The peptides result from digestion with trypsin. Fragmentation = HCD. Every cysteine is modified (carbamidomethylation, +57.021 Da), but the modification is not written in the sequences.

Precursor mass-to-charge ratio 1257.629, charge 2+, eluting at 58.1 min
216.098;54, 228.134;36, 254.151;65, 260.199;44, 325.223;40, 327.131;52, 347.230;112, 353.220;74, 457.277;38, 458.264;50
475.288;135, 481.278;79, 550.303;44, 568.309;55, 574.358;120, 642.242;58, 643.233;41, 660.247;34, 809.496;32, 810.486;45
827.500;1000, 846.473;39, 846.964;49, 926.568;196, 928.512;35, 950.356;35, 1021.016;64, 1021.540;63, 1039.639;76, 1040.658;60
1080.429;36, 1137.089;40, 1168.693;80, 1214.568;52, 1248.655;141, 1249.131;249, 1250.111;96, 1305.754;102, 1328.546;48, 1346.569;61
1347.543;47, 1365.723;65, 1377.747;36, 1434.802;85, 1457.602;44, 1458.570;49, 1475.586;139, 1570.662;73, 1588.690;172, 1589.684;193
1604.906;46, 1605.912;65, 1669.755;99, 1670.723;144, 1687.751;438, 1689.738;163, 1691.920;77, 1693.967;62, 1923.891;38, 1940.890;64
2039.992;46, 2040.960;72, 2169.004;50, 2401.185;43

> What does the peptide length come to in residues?
23 residues in total.

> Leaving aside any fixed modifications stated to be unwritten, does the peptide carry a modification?
No, none to report.

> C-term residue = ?
Lysine, K.

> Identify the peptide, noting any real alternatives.
1) ENTEGEYSGIEHEIVPGVVQSIK (0.99)

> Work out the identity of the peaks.
260.199 [y2], 347.230 [y3], 475.288 [y4], 574.358 [y5], 827.500 [y8], 926.568 [y9], 1039.639 [y10], 1168.693 [y11], 1305.754 [y12], 1434.802 [y13], 1604.906 [y15], 1691.920 [y16], 846.473 [y16++], 660.247 [b6], 1346.569 [b12], 1475.586 [b13], 1588.690 [b14], 1687.751 [b15], 1940.890 [b18], 457.277 [y4-H2O], 458.264 [y4-NH3], 809.496 [y8-H2O], 327.131 [b3-H2O], 642.242 [b6-H2O], 1328.546 [b12-H2O], 1457.602 [b13-H2O], 1458.570 [b13-NH3], 1570.662 [b14-H2O], 1669.755 [b15-H2O], 1670.723 [b15-NH3], 1923.891 [b18-NH3], 216.098 [a2], 228.134 [internal VQ], 254.151 [internal VPG], 353.220 [internal VPGV], 481.278 [internal PGVVQ], 568.309 [internal PGVVQS], 1589.684 [b14 iso1], 1605.912 [y15 iso1]

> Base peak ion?
Peak m/z 827.500 -> y8: the last 8 residues (PGVVQSIK), charge 1+.